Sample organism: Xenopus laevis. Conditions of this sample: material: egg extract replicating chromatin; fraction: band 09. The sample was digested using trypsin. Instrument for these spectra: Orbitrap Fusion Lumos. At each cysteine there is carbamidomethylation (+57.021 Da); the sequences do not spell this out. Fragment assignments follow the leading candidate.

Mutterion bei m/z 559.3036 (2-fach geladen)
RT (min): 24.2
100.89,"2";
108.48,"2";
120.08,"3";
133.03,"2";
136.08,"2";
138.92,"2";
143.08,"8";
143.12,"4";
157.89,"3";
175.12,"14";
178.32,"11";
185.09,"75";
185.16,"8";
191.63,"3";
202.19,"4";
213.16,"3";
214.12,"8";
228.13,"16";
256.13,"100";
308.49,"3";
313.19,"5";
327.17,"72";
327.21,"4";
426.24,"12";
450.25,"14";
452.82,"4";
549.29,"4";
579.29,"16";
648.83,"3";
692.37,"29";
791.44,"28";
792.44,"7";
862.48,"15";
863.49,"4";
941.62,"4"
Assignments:
- y1, 175.12
- y3, 450.25
- y4, 579.29
- y5, 692.37
- y6, 791.44
- y7, 862.48
- b2, 185.09
- b3, 256.13
- b4, 327.17
- b5, 426.24
- a3, 228.13
- internal AA, 143.08
- internal VI-CO, 185.16
- internal VI, 213.16
- internal AAA, 214.12
- internal AAAV, 313.19
- imm. F, 120.08
Proposed peptide: [Acetyl]-AAAAVIEFQR
Estimated probability: 99%
Precursor mass error: -0.1 ppm | Cleavages seen: 7 of 9 | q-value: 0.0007 | Precursor neutral mass: 1116.593 Da